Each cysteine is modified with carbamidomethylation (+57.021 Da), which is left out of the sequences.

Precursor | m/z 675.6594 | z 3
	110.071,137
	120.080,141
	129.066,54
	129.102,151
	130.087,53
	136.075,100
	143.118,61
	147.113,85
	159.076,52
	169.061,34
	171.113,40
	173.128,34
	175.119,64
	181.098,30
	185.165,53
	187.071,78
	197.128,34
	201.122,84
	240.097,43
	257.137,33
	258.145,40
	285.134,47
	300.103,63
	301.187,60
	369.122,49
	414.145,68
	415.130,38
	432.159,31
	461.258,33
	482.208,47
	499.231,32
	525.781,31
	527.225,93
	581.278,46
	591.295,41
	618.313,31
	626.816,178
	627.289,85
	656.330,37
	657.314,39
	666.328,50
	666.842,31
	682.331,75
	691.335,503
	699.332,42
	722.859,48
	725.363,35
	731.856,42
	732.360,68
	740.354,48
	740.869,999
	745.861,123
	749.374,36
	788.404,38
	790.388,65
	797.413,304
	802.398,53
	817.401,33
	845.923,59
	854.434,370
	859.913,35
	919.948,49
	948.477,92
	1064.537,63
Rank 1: EGMNIVEAMERFGSRNGK
Certainty: firm
Modified residues: none
Molecular formula: C83H137N27O28S2
Error: -0.2 ppm
Bond coverage: 11 of 17
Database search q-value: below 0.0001
Stretches of unproven order: R11-G17
Fragment matches:
- 120.080: immonium F
- 129.102: y(1)-H2O
- 130.087: y(1)-NH3
- 147.113: y(1)
- 159.076: a(2)
- 169.061: b(2)-H2O
- 187.071: b(2)
- 300.103: b(3)-H2O
- 414.145: b(4)-H2O
- 415.130: b(4)-NH3
- 432.159: b(4)
- 461.258: y(8)++
- 525.781: y(9)++
- 527.225: b(5)-H2O
- 591.295: y(10)++
- 626.816: y(11)++
- 627.289: b(6)-NH3
- 682.331: y(12)-H2O++
- 691.335: y(12)++
- 731.856: y(13)-H2O++
- 732.360: y(13)-NH3++
- 740.869: y(13)++
- 788.404: y(14)-H2O++
- 797.413: y(14)++
- 845.923: y(15)-NH3++
- 854.434: y(15)++
- 919.948: y(16)++
- 948.477: y(17)++

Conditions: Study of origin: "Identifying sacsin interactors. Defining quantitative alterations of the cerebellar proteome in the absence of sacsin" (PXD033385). The study's record names Homo sapiens and Mus musculus. The sample: strain: C57BL/6; material: cerebellum; genotype: Sacs knockout; extract: whole tissue lysate (8 M urea); method: Orbitrap Exploris 480. enzyme=trypsin. Fragmentation = HCD.